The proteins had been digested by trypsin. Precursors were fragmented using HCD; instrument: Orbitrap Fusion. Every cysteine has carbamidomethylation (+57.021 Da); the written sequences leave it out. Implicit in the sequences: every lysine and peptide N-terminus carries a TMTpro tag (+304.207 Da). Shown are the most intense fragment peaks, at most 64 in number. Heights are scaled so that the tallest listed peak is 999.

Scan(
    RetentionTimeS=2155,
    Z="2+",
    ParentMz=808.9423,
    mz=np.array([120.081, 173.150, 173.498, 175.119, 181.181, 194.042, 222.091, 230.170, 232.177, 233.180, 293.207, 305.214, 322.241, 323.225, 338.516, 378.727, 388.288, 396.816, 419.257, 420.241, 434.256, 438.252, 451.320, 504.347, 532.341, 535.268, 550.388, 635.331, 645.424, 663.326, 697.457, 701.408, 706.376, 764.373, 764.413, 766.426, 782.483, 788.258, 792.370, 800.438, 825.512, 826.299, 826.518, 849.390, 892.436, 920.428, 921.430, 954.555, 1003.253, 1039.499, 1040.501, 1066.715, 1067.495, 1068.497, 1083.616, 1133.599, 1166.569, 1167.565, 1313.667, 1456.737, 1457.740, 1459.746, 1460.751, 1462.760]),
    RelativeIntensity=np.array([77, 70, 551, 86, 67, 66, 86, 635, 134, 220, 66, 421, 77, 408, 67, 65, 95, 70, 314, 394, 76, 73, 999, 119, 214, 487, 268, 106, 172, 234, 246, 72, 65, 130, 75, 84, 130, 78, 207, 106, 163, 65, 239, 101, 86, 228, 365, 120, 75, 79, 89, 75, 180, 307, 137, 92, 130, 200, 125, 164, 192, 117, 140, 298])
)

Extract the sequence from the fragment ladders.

Precursor at m/z 808.9423 and 2+, hence neutral mass 1615.870 Da.

y series | from C-terminus | start H2O + H+ (19.018):
y1 451.320: +432.302 = K(+304.21)
y2 550.388: +99.068 = V
y3 697.457: +147.069 = F
y? 825.512: +128.055 = possibly Q, or A + G
y? 954.555: +129.043 = E
MH+ exceeds the last y ion by 662.32, corresponding to a gap that this step does not resolve

b series, read from the N-terminus, beginning at a proton (1.007):
b1 420.241: +419.234 = D with the terminal +304.21
b2 535.268: +115.027 = D
b3 663.326: +128.058 = Q
b4 792.370: +129.044 = E
b5 849.390: +57.020 = G
b6 920.428: +71.038 = A
b7 1067.495: +147.067 = F
b8 1166.569: +99.074 = V
Difference between MH+ less water and the last b ion: 432.30 = K(+304.21)

The peptide that matches is DDQEGAFVK, with a calculated mass of 1615.870 Da.

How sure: very strong, 99%
Ions assigned:
451.320 y1
535.268 b2
305.214 whole tag
420.241 b1
550.388 y2
697.457 y3
663.326 b3
920.428 b6
792.370 b4
1067.495 b7
825.512 y5
764.373 a4
1166.569 b8
954.555 y6
635.331 a3
849.390 b5
1040.501 a7 isotope
892.436 a6
1039.499 a7
120.081 F immonium